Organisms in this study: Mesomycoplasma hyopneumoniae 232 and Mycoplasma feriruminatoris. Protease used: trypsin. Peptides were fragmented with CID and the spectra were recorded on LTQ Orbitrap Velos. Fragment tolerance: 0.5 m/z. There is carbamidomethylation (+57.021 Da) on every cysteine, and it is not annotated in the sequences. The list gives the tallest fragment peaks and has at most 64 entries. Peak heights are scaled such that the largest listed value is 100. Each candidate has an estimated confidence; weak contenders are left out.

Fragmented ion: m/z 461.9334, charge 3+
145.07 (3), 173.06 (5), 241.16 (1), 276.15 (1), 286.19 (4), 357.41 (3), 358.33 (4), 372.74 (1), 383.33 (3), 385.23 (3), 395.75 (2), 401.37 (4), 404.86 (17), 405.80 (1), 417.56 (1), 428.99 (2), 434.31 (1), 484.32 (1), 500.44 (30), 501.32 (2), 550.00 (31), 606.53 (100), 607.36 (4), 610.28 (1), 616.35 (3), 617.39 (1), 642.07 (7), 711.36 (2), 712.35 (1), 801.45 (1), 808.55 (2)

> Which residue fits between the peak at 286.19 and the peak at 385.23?
The gap amounts to 99.04; the matching residue is valine (V) at residue mass 99.07.

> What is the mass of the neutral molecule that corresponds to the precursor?
1382.778 Da; that is (m/z − 1.00728) times 3.

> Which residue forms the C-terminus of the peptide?
Lysine, symbol K.

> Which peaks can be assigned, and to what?
y(5) 616.35, y(7) 801.45, y(7)++ 401.37, y(9)++ 500.44, y(10)++ 550.00, y(11)++ 606.53, y(11)+++ 404.86, y(12)++ 642.07, b(2) 173.06, b(3) 286.19, b(4) 385.23, b(5) 484.32, a(2) 145.07, y(5) M+1 617.39

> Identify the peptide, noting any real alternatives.
TALVVVGKPNEEK, confident, 99%

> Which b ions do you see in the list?
b2, b3, b4 and b5.

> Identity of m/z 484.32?
The peak at m/z 484.32 is assigned to b(5), which represents the first 5 residues (TALVV), charge 1+.